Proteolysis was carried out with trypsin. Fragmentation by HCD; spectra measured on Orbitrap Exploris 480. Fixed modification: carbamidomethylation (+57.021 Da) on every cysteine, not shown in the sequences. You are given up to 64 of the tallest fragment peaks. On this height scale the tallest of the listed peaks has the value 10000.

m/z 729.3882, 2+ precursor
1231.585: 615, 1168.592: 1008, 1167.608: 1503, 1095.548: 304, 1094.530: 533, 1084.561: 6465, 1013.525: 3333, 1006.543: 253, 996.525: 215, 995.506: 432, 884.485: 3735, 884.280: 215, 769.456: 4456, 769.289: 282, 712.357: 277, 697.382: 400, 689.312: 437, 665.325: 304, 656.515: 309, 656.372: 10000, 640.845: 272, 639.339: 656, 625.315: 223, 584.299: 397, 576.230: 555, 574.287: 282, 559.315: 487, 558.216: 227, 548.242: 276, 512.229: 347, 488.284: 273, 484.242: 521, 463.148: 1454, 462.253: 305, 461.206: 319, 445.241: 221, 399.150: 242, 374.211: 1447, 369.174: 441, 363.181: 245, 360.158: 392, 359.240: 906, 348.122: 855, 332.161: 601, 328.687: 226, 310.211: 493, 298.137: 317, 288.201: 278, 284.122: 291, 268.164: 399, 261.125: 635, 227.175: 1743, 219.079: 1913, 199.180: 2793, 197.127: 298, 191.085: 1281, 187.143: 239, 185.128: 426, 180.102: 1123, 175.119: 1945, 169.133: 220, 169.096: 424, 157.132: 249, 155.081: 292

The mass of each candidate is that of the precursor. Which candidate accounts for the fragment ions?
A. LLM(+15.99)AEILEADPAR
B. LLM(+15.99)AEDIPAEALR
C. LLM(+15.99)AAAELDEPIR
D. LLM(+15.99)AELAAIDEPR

Best fit: B
b and y ion matches: 9 for A, 17 for B, 8 for C and 9 for D.

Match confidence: 99%
Interpreted peaks: 175.119 = y1+, 288.201 = y2+, 359.240 = y3+, 488.284 = y4+, 559.315 = y5+, 656.372 = y6+, 328.687 = y6++, 769.456 = y7+, 884.485 = y8+, 1013.525 = y9+, 1084.561 = y10+, 1231.585 = y11+, 227.175 = b2+, 374.211 = b3+, 445.241 = b4+, 574.287 = b5+, 689.312 = b6+, 639.339 = y6-NH3+, 995.506 = y9-H2O+, 310.211 = b3-CH4SO+, 625.315 = b6-CH4SO+, 199.180 = a2+, 697.382 = parent-CH4SO++, 157.132 = int(AL-CO), 169.096 = int(PA), 185.128 = int(AL), 191.085 = int(M(+15.99)A-CO), 219.079 = int(M(+15.99)A), 261.125 = int(LM(+15.99)), 298.137 = int(PAE), 332.161 = int(LM(+15.99)A), 348.122 = int(M(+15.99)AE), 369.174 = int(PAEA), 461.206 = int(LM(+15.99)AE), 463.148 = int(M(+15.99)AED)